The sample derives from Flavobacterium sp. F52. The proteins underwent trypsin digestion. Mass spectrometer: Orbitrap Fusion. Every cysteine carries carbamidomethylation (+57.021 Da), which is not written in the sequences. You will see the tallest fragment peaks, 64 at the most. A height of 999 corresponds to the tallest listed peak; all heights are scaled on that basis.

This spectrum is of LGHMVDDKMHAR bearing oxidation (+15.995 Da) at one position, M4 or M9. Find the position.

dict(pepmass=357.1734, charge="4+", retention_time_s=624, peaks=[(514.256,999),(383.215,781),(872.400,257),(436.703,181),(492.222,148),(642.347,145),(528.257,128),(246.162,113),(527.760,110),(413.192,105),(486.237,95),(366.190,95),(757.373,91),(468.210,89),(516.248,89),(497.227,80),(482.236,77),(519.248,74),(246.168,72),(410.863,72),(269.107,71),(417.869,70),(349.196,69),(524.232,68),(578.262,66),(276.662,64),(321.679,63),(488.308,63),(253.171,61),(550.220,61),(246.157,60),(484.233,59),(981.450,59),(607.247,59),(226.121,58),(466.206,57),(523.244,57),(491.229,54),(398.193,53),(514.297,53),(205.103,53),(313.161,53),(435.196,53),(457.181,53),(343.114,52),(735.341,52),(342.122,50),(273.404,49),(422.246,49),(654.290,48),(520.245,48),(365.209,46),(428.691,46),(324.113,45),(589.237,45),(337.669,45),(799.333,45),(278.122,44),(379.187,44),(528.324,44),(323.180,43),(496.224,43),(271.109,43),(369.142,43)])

It is M4, and not M9, that fits y7++ at 436.703, y4+ at 514.256 and y7+ at 872.400. The modification is located at M4, i.e. LGHM(ox)VDDKMHAR.

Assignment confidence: 0.99
Assignments: y2+ (246.157) | int MH (269.107) | y5-NH3++ (313.161) | y5++ (321.679) | int GHM(ox) (342.122) | y3-NH3+ (366.190) | y6++ (379.187) | y3+ (383.215) | y7++ (436.703) | y8++ (486.237) | y4-NH3+ (497.227) | y4+ (514.256) | y5+ (642.347) | y6+ (757.373) | y7+ (872.400)